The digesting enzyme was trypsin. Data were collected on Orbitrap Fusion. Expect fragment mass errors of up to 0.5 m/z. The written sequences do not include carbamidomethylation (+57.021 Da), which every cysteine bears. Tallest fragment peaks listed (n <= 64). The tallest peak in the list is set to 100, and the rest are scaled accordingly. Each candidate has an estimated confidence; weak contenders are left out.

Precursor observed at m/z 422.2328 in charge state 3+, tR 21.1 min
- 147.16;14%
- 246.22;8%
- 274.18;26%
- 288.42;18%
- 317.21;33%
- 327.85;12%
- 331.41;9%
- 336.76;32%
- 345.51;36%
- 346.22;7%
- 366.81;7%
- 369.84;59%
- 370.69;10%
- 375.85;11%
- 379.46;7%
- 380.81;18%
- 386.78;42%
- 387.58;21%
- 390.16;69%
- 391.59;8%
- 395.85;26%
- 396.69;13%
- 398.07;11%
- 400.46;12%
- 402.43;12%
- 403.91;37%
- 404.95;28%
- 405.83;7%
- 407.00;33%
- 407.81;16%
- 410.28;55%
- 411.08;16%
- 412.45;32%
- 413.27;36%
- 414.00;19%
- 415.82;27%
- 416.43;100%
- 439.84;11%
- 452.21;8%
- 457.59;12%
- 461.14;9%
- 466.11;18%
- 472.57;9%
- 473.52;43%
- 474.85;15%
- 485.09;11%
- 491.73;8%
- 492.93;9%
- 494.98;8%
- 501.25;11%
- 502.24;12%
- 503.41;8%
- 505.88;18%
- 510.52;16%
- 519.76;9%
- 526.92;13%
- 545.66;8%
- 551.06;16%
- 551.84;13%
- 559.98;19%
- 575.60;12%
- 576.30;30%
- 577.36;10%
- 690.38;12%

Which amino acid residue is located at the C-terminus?
K, lysine.

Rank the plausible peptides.
- LRGTFNCVAVK: 99%

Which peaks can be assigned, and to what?
147.16 (y1+); 246.22 (y2+); 317.21 (y3+); 345.51 (b6++ or y6++); 474.85 (b8++); 510.52 (b9++); 559.98 (b10++); 576.30 (y5+ or y10++); 690.38 (y6+)

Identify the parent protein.
Chaperonin GroEL (groEL, A0AAC9W3R0), residues 265 to 275; it is shared, with other genes numbering 2.

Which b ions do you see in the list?
b8, b9 and b10.

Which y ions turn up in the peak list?
y1, y2, y3 and y6.